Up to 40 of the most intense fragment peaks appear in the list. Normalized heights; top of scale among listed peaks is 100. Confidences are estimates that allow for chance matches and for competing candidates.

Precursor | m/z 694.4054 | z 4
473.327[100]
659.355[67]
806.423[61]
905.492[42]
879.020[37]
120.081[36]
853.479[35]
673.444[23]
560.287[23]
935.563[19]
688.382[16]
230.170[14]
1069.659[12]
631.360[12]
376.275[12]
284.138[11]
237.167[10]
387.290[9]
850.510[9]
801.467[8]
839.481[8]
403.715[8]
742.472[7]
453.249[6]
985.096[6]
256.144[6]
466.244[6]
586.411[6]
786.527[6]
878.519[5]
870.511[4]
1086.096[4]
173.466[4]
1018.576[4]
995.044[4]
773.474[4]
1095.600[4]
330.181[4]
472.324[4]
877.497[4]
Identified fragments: 120.081 [imm(F)], 230.170 [cleaved tag], 237.167 [y2^2], 256.144 [internal PW-CO], 284.138 [internal PW], 376.275 [y1], 473.327 [y2], 560.287 [b3], 586.411 [y3], 631.360 [a4], 659.355 [b4], 673.444 [y4], 688.382 [internal GSE[+57.0215]K[+229.1629]], 786.527 [y5], 806.423 [b5], 850.510 [y10^2], 853.479 [b11^2], 870.511 [y11-NH3^2], 877.497 [a6], 879.020 [y11^2], 905.492 [b6], 935.563 [y12^2], 985.096 [y13^2], 995.044 [b13^2], 1018.576 [b7], 1069.659 [y7], 1086.096 [b15-H2O^2]
Suggested sequence: [+229.1629]-ESNVFVIGSE[+57.0215]K[+229.1629]PWISLPK[+229.1629]
Chance of being right: 75%
Other candidates: anything else [25%]
Measured neutral mass: 2773.592 Da

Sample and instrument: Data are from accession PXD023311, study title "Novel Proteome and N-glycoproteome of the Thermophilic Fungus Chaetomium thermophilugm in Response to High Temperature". Derived from Thermochaetoides thermophila. Sample details: strain: CGMCC 3.17990; material: mycelium; medium: CCM medium; time: 3 days growth; temperature: 30, 50 and 55 °C mixed in one TMT set; fraction: 18. Peptides were produced with trypsin as the protease. The peptide ions were fragmented by HCD; the mass spectrometer was Q Exactive Plus.